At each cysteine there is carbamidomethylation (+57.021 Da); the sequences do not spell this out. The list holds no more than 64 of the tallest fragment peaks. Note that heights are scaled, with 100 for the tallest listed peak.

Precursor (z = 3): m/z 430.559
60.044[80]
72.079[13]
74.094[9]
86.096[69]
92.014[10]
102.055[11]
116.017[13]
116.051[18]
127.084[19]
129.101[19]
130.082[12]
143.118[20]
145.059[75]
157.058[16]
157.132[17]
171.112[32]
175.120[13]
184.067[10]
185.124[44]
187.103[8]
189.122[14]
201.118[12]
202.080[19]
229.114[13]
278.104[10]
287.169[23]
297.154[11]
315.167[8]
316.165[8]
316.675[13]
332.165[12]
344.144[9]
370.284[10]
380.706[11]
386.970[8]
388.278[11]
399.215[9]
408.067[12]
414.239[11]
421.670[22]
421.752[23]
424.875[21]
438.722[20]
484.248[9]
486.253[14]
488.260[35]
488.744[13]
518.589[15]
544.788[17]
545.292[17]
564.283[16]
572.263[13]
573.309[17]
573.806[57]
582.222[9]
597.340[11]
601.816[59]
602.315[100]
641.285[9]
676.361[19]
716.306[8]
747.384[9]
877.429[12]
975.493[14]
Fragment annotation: 60.044 [a1] | 72.079 [immonium V] | 86.096 [immonium L/I] | 102.055 [immonium E] | 129.101 [y1-H2O] | 145.059 [b2] | 202.080 [b3] | 287.169 [a4] | 297.154 [b4-H2O] | 315.167 [b4] | 344.144 [internal-VED] | 370.284 [y3-H2O] | 414.239 [b5] | 424.875 [parent-NH3+++] | 438.722 [y7++] | 486.253 [internal-DEKL] | 488.260 [y8++] | 544.788 [y9++] | 545.292 [y9++ M+1] | 573.309 [y10++] | 601.816 [y11++] | 747.384 [y6] | 975.493 [y8]
ID: SGGLVEDDEKLK
Estimated confidence: confident
Modified residues: none
Intensity explained: 45%
Bonds covered: 6 of 11
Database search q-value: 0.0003
Source protein: Hsp70-binding protein 1 (L484_009458, W9RWP5)
Observed mass: 1288.655 Da
Order not shown by the fragments: D7-K12

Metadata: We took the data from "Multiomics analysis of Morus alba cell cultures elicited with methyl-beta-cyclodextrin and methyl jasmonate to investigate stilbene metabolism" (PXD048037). The sample analysed here came from Morus alba. Recorded for this sample: material: suspension culture cells; extract: total protein, phenol extraction, tryptic digest; time: 24 h. Digestion: trypsin. These are CID spectra acquired on 6550 iFunnel Q-TOF LC/MS.